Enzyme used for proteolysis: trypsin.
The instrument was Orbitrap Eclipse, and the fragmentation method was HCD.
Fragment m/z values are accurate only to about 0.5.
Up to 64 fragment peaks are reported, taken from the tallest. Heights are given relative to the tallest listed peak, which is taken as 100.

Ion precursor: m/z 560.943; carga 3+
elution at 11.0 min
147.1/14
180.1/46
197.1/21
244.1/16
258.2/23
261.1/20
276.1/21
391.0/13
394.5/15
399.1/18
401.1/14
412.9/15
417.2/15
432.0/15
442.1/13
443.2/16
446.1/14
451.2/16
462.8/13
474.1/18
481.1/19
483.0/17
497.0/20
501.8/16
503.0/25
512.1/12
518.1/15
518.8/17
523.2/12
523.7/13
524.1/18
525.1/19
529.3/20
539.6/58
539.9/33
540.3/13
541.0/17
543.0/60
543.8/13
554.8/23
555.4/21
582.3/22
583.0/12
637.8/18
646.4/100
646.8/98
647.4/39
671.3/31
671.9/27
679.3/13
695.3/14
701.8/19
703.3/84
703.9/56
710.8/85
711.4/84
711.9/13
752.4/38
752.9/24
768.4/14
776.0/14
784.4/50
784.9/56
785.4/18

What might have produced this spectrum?
LM(+15.99)EPHRPERQDEK
Conf.: very strong

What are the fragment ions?
y11^2 = 710.8; b11^2 = 703.3; y12^2 = 784.9; y2-18 = 258.2; y2 = 276.1; y8^2 = 529.3; b2 = 261.1; y7^2 = 451.2; y1 = 147.1; b6^2 or y3 = 391.0